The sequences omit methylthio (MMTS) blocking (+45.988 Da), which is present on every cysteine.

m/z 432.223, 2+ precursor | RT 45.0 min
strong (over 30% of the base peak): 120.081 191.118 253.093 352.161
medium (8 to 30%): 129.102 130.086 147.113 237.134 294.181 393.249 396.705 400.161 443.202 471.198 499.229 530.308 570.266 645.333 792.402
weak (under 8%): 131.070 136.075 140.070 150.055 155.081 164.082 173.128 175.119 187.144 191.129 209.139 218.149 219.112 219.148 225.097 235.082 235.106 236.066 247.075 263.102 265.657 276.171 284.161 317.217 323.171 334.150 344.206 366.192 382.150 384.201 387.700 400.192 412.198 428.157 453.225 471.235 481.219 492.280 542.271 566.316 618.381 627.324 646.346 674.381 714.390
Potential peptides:
- AFDHVFK | firm
PTMs: none | Calculated monoisotopic mass: 862.4337 Da | Bond coverage: 6 of 6 | Order not fixed by the main ion series: none
Peaks accounted for:
120.081,immonium F
191.118,a2
253.093,int(DH)
352.161,int(DHV)
129.102,y1-H2O
147.113,y1
130.086,y1-NH3
645.333,y5
400.161,int(FDH)
499.229,int(FDHV)
294.181,y2
530.308,y4
471.198,b4
396.705,y6(2+)
237.134,int(HV)
393.249,y3
570.266,b5
792.402,y6
443.202,a4
209.139,int(HV-CO)
542.271,a5
219.112,b2
225.097,int(DH-CO)
323.171,y5(2+)
265.657,y4(2+)
263.102,int(FD)
627.324,y5-H2O
387.700,y6-H2O(2+)
235.106,int(FD-CO)
276.171,y2-H2O
384.201,int(HVF)

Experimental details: The sample comes from Marchantia polymorpha. Proteolytic enzyme: trypsin. Setup: Orbitrap Exploris 480, HCD.